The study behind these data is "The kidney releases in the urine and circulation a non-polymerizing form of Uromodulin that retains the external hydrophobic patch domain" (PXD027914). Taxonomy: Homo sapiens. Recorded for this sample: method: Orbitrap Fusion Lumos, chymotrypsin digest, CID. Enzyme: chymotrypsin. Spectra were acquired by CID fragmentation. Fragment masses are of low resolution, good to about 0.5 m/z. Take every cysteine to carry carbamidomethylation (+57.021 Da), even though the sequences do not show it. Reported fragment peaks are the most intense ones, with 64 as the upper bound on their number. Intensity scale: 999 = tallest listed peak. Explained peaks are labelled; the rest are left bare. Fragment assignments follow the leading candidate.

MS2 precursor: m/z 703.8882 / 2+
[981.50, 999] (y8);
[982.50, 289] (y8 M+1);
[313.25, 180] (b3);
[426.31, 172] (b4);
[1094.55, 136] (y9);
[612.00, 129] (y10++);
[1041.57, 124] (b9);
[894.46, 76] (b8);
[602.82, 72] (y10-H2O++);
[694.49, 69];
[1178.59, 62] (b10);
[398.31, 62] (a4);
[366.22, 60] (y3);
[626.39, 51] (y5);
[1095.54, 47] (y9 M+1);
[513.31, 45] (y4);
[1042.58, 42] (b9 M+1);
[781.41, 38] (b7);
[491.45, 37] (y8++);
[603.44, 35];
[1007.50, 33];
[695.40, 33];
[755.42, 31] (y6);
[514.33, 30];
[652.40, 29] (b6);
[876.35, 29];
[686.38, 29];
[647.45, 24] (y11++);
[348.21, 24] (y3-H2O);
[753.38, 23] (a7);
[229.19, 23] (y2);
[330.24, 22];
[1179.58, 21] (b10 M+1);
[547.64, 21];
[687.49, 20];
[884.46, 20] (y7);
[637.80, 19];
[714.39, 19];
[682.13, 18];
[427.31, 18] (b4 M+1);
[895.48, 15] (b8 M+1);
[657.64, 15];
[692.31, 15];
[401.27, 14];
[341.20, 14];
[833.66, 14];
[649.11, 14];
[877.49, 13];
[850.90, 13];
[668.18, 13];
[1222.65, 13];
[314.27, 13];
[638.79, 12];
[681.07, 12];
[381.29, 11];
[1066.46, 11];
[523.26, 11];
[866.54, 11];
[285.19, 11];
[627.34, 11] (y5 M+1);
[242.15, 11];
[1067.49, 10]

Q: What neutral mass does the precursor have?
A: 1405.762 Da, from (m/z − 1.00728) × 2.

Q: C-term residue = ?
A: Leucine or isoleucine [L/I].

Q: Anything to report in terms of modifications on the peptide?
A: Negative.

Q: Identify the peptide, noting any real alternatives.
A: LAQLPEELFHPL 99%

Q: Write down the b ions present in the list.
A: b3, b4, b6, b7, b8, b9 and b10.

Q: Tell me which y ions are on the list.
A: y2, y3, y4, y5, y6, y7, y8, y9, y10 and y11.